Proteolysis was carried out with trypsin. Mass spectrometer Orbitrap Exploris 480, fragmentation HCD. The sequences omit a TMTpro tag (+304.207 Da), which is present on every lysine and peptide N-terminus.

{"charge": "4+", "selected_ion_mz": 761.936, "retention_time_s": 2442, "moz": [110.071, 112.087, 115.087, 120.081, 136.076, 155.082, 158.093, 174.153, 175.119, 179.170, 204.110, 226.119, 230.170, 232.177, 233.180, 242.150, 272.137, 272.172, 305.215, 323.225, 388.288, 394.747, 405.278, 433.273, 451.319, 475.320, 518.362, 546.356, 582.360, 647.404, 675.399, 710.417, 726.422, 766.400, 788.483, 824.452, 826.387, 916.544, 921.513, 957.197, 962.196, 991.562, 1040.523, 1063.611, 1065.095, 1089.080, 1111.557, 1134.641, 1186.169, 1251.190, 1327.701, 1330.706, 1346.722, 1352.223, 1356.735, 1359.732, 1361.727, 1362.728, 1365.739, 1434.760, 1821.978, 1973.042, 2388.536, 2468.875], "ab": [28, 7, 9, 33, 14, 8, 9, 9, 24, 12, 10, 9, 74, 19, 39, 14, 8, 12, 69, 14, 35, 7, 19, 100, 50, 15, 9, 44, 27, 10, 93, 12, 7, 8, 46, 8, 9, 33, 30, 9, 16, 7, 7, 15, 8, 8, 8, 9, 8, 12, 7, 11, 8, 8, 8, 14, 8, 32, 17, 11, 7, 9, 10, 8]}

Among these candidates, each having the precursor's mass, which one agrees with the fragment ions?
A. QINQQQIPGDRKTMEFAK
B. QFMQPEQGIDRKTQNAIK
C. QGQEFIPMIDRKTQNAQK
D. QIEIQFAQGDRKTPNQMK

D, QIEIQFAQGDRKTPNQMK. The b and y ions that match come to 5 for A, 2 for B, 2 for C and 14 for D.

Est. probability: 99%
Identified fragments: y1 (451.319); y2 (582.360); y3 (710.417); y5 (921.513); y12 2+ (991.562); y13 2+ (1065.095); b1 (433.273); b2 (546.356); b3 (675.399); b4 (788.483); b5 (916.544); b6 (1063.611); b7 (1134.641); b10 (1434.760); a1 (405.278); a2 (518.362); a3 (647.404); int. IQ (242.150); int. DR (272.137); immonium R-NH3 (112.087); immonium F (120.081); intact tag (305.215)